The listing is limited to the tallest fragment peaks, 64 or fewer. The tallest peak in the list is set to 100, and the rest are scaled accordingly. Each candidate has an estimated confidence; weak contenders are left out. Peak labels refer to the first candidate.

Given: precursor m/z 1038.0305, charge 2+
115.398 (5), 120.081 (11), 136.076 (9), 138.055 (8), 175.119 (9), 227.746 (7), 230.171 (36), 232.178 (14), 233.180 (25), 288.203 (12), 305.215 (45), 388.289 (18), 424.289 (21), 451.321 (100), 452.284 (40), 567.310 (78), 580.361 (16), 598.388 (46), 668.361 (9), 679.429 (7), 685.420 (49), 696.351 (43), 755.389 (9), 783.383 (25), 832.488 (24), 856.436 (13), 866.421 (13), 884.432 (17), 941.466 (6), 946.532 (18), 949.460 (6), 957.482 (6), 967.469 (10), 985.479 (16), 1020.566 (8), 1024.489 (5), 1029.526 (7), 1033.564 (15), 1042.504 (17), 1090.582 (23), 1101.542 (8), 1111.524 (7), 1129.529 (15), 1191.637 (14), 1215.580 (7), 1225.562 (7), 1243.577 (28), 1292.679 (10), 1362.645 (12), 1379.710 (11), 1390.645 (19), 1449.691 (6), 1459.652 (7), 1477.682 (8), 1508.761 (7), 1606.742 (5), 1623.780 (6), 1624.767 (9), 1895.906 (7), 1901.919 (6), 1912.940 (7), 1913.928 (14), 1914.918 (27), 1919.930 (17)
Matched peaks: y1 = 451.321, y2 = 598.388, y3 = 685.420, y4 = 832.488, y5 = 946.532, y6 = 1033.564, y7 = 1090.582, y8 = 1191.637, y9 = 1292.679, y10 = 1379.710, y11 = 1508.761, y12 = 1623.780, b1 = 452.284, b2 = 567.310, b3 = 696.351, b4 = 783.383, b5 = 884.432, b6 = 985.479, b7 = 1042.504, b8 = 1129.529, b9 = 1243.577, b10 = 1390.645, b11 = 1477.682, b5-H2O = 866.421, b6-H2O = 967.469, b7-H2O = 1024.489, b8-H2O = 1111.524, b9-H2O = 1225.562, b12-H2O = 1606.742, a1 = 424.289, a3 = 668.361, a4 = 755.389, a5 = 856.436, a6 = 957.482, a8 = 1101.542, a9 = 1215.580, a10 = 1362.645, a11 = 1449.691, p-NH3++ = 1029.526, imm(F) = 120.081, intact tag = 305.215
Putative peptide: (+304.21)-FDESTTGSNFSFK(+304.21) - firm, 99%
Modifications: a TMTpro tag on the N-terminus and a TMTpro tag on K13; Monoisotopic mass: 2074.0504 Da; Observed mass: 2074.046 Da; Order not fixed by the main ion series: none

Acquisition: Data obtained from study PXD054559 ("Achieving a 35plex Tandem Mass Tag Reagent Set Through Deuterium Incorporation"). Biological source: Homo sapiens. Peptides were generated by digestion with trypsin. Fragmentation technique: HCD.